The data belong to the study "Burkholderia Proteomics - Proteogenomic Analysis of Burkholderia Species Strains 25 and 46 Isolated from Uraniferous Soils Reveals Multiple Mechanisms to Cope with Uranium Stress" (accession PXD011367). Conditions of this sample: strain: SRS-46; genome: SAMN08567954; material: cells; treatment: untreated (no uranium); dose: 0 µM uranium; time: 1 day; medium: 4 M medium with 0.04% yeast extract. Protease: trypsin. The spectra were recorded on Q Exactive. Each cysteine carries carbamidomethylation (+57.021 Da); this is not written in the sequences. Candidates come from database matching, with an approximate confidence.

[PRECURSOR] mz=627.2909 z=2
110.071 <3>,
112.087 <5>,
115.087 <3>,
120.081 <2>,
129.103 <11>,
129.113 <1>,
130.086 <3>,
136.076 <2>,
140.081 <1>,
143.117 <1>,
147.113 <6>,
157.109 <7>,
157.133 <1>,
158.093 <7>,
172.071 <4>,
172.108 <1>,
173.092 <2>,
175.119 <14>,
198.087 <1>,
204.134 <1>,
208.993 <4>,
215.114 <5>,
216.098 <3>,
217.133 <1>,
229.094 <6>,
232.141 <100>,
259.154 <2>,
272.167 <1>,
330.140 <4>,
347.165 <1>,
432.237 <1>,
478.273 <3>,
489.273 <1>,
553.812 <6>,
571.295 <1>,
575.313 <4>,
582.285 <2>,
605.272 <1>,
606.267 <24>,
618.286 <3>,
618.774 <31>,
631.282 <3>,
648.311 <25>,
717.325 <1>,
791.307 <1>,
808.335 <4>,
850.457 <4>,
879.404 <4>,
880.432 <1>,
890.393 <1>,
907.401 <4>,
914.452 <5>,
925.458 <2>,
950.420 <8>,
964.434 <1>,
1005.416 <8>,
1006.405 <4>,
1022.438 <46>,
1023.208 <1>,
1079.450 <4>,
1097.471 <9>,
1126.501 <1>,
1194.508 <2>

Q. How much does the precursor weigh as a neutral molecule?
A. 1252.567 Da = 2 × (m/z − 1.00728).

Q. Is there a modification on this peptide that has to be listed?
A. Modifications to report: none.

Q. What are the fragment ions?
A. y1 = 175.119; y2 = 232.141; y3 = 347.165; y5 = 606.267; y10 = 1097.471; b4 = 432.237; b6 = 648.311; b7 = 808.335; b8 = 907.401; b9 = 1022.438; b10 = 1079.450; y1-H2O = 157.109; y1-NH3 = 158.093; y2-NH3 = 215.114; y3-NH3 = 330.140; b6-NH3 = 631.282; b7-NH3 = 791.307; b9-NH3 = 1005.416; a1 = 129.113; precursor-H2O++ = 618.286; precursor-NH3++ = 618.774; AT internal = 173.092; immonium R-NH3 = 112.087; immonium F = 120.081

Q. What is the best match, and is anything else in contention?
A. RFGATDCVDGR (confidence 0.99)

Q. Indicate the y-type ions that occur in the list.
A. y1, y2, y3, y5 and y10.